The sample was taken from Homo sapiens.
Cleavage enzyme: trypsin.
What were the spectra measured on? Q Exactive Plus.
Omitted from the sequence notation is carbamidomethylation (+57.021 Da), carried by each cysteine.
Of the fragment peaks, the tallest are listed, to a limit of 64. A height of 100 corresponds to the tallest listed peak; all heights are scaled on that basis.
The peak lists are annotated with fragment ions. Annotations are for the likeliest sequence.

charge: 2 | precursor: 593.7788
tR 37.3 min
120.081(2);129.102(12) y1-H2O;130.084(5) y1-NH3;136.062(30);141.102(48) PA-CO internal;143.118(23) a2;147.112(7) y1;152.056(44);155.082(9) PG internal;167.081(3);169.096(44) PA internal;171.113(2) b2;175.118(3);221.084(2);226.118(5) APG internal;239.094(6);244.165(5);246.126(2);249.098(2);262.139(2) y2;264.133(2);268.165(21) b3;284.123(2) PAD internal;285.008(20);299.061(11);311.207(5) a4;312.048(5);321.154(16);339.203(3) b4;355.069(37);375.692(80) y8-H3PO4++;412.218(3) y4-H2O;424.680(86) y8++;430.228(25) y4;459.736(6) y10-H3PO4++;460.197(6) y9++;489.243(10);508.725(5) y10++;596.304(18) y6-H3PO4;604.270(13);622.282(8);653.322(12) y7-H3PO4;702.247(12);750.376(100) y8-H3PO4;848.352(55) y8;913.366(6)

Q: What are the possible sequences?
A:
1. GLPAPGPS[+79.9663]PADK: 99%

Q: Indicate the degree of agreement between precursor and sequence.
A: theoretical_mz=593.7788; error=0.0 ppm.

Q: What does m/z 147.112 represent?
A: Ion: y1. m/z: 147.112. Corresponds to the last residue (K), charge 1+.

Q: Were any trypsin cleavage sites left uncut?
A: There are none.

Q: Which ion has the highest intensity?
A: m/z 750.376 is assigned as y8-H3PO4, that is, the last 8 residues (PGPSPADK), charge 1+ after loss of phosphoric acid.